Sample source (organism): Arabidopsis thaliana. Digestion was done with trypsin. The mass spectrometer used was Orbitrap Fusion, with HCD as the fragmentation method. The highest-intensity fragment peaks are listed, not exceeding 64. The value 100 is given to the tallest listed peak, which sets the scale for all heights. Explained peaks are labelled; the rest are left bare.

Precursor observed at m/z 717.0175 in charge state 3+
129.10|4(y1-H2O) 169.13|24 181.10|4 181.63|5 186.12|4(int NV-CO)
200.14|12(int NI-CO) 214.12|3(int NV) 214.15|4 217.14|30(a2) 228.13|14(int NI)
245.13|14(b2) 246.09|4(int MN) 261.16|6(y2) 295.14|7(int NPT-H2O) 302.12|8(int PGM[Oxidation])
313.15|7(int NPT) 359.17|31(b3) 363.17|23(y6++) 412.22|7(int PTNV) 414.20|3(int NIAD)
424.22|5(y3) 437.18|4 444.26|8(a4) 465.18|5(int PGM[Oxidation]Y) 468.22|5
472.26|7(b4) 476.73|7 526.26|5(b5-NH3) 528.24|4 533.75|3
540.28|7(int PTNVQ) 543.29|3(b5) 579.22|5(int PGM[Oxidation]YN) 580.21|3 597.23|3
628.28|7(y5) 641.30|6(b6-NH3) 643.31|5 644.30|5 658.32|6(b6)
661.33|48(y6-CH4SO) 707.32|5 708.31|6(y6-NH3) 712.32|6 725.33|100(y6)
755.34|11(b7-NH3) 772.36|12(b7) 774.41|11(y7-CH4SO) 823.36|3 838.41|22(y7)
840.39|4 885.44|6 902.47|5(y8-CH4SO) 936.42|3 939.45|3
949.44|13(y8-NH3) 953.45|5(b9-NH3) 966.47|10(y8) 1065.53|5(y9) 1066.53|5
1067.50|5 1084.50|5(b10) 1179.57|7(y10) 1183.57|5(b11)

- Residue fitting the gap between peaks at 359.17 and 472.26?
  The observed gap, 113.09, agrees with the residue mass of leucine or isoleucine (L/I), 113.08.

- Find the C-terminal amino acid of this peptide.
  That is lysine (K).

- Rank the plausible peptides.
  LMNIADNPTNVQLPGM[Oxidation]YNK, almost certain, 98%

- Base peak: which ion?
  m/z 725.33 is labelled y6, which refers to the last 6 residues (PGMYNK), charge 1+.